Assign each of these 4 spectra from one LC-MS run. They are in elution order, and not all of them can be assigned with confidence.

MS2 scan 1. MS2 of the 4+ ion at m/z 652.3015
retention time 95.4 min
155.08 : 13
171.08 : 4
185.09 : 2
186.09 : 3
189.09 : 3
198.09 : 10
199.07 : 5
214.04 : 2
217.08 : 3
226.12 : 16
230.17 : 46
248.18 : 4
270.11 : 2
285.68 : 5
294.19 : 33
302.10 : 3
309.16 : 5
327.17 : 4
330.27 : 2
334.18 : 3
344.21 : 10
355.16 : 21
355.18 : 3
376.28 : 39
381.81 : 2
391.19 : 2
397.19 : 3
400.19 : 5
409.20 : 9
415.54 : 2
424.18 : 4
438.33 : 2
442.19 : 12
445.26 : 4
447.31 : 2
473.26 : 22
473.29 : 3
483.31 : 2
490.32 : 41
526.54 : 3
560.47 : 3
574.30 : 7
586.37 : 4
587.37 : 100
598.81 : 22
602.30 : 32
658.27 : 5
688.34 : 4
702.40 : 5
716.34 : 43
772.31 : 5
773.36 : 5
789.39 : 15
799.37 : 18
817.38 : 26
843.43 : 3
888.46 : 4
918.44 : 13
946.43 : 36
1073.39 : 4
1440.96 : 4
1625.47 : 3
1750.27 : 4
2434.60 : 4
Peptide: [+229.1629]-NEENTEPGAESSENADDPNK[+229.1629] picked at isotope +1, 80%; [+229.1629]-NEENTEPGAESSEN[+0.9840]ADDPNK[+229.1629], 20%
The 1 Da shift has two readings: isotope or deamidation.
Interpreted peaks for the leading candidate: [(376.28, "y1"), (490.32, "y2"), (587.37, "y3"), (294.19, "y3(2+)"), (702.40, "y4"), (888.46, "y6"), (344.21, "b1"), (473.26, "b2"), (602.30, "b3"), (716.34, "b4"), (946.43, "b6"), (473.29, "y2-NH3"), (285.68, "y3-NH3(2+)"), (799.37, "b5-H2O"), (445.26, "a2"), (574.30, "a3"), (918.44, "a6"), (155.08, "PG internal"), (186.09, "NA internal"), (189.09, "ES-CO internal"), (199.07, "ES-H2O internal"), (217.08, "ES internal"), (226.12, "PGA internal"), (302.10, "ADD internal"), (355.16, "EPGA internal"), (442.19, "NTEP internal"), (230.17, "tag ion")]

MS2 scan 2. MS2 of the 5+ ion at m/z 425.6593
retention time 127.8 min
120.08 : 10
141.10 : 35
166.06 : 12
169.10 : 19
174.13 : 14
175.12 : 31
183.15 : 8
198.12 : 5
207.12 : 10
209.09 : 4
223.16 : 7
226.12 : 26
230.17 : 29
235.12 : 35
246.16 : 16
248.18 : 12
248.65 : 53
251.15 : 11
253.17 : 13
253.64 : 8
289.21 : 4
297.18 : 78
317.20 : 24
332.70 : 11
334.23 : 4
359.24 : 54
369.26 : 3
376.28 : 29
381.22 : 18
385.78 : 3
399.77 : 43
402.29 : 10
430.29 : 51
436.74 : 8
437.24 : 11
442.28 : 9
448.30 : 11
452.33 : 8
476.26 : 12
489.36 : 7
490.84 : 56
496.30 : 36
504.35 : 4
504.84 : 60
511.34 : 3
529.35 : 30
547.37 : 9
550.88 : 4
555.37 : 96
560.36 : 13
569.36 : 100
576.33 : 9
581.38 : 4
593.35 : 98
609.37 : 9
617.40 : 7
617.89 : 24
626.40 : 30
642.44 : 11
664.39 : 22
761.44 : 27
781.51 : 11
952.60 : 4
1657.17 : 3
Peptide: [+229.1629]-SIVIRPLEPQPAPHLAR picked at isotope +1, 99%
Mods: a TMT 6/10/11-plex tag on the N-terminus
Monoisotopic mass: 2122.2578 Da
Interpreted peaks: [(175.12, "y1"), (246.16, "y2"), (359.24, "y3"), (496.30, "y4"), (248.65, "y4(2+)"), (593.35, "y5"), (297.18, "y5(2+)"), (664.39, "y6"), (332.70, "y6(2+)"), (761.44, "y7"), (381.22, "y7(2+)"), (317.20, "b1"), (430.29, "b2"), (529.35, "b3"), (642.44, "b4"), (399.77, "b5(2+)"), (448.30, "b6(2+)"), (504.84, "b7(2+)"), (569.36, "b8(2+)"), (617.89, "b9(2+)"), (576.33, "y5-NH3"), (436.74, "y8-NH3(2+)"), (511.34, "b3-H2O"), (781.51, "b5-NH3"), (560.36, "b8-H2O(2+)"), (609.37, "b9-NH3(2+)"), (289.21, "a1"), (402.29, "a2"), (141.10, "PA-CO internal"), (169.10, "PA internal"), (198.12, "PQ-CO internal"), (207.12, "PH-CO internal"), (223.16, "HL-CO internal"), (226.12, "PQ internal"), (235.12, "PH internal"), (251.15, "HL internal"), (369.26, "VIR internal"), (437.24, "PLEP internal"), (230.17, "tag ion")]

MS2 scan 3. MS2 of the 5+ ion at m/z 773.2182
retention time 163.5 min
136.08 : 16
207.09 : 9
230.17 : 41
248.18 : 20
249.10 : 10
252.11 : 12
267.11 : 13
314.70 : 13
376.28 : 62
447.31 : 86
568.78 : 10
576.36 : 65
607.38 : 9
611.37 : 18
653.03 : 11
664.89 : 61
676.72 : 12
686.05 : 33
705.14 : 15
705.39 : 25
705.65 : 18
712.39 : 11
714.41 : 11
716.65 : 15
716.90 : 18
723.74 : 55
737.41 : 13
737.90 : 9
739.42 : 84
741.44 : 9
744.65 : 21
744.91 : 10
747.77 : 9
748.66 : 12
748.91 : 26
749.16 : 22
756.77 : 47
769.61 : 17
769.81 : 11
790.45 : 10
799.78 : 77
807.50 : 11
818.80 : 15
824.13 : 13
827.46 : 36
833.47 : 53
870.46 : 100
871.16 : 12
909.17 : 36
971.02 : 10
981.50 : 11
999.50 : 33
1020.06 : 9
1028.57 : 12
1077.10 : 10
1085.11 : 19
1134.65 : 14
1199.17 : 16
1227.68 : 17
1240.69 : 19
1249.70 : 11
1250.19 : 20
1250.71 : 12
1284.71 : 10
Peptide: [+229.1629]-LERPVIYIDQTRENVLVETLNHEMYEAK[+229.1629] picked at isotope +1, 95%
Mods: a TMT 6/10/11-plex tag on the N-terminus and a TMT 6/10/11-plex tag on K28
Monoisotopic mass: 3860.0548 Da
Interpreted peaks: [(376.28, "y1"), (447.31, "y2"), (576.36, "y3"), (739.42, "y4"), (870.46, "y5"), (999.50, "y6"), (568.78, "y7(2+)"), (314.70, "b3(2+)"), (607.38, "b8(2+)"), (664.89, "b9(2+)"), (653.03, "b14(3+)"), (1028.57, "b15(2+)"), (686.05, "b15(3+)"), (1085.11, "b16(2+)"), (723.74, "b16(3+)"), (1134.65, "b17(2+)"), (756.77, "b17(3+)"), (1199.17, "b18(2+)"), (799.78, "b18(3+)"), (1249.70, "b19(2+)"), (833.47, "b19(3+)"), (871.16, "b20(3+)"), (909.17, "b21(3+)"), (981.50, "y6-H2O"), (611.37, "b3-NH3"), (807.50, "b5-NH3"), (1020.06, "b15-NH3(2+)"), (1240.69, "b19-H2O(2+)"), (769.61, "parent-NH3(5+)"), (249.10, "HE-H2O internal"), (252.11, "NH internal"), (267.11, "HE internal"), (136.08, "Y immonium"), (230.17, "tag ion"), (769.81, "parent-NH3(5+)+i"), (1250.19, "b19(2+)+i")]

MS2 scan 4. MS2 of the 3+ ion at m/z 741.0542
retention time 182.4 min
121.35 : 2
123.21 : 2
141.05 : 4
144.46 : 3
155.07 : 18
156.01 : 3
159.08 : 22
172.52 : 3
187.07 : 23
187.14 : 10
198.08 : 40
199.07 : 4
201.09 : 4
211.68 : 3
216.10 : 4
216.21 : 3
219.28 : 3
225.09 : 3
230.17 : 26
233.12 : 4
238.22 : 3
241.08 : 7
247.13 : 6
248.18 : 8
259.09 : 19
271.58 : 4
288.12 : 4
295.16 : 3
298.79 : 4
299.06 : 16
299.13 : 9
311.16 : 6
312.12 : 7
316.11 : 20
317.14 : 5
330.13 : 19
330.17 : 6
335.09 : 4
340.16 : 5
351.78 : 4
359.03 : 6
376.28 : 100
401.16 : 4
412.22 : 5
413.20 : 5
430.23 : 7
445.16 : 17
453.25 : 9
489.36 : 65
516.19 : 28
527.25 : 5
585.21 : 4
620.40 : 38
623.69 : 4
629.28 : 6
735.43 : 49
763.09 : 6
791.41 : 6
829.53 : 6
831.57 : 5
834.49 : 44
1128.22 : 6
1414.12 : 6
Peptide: DAEEAISQTIDTIVDMIK[+229.1629], 99%
Mods: a TMT 6/10/11-plex tag on K18
Monoisotopic mass: 2220.1398 Da
Precursor error: +0.4 ppm
Interpreted peaks: [(376.28, "y1"), (489.36, "y2"), (620.40, "y3"), (735.43, "y4"), (834.49, "y5"), (187.07, "b2"), (316.11, "b3"), (445.16, "b4"), (516.19, "b5"), (629.28, "b6"), (159.08, "a2"), (288.12, "a3"), (201.09, "AE internal"), (216.10, "SQ internal"), (241.08, "EE-H2O internal"), (259.09, "EE internal"), (299.13, "SQT-H2O internal"), (312.12, "AEE-H2O internal"), (317.14, "SQT internal"), (330.13, "AEE internal"), (330.17, "TID internal"), (401.16, "AEEA internal"), (430.23, "ISQT internal"), (230.17, "tag ion")]

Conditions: The sample comes from Homo sapiens. Conditions of this sample: material: lung tissue; clinical group: never-smoker lung adenocarcinoma without EGFR or ALK alteration; extract: tryptic peptides, high-pH reversed-phase fraction, global proteome; fraction: 14. Proteins were cut into peptides with trypsin. Spectra from Q Exactive, fragmentation method HCD.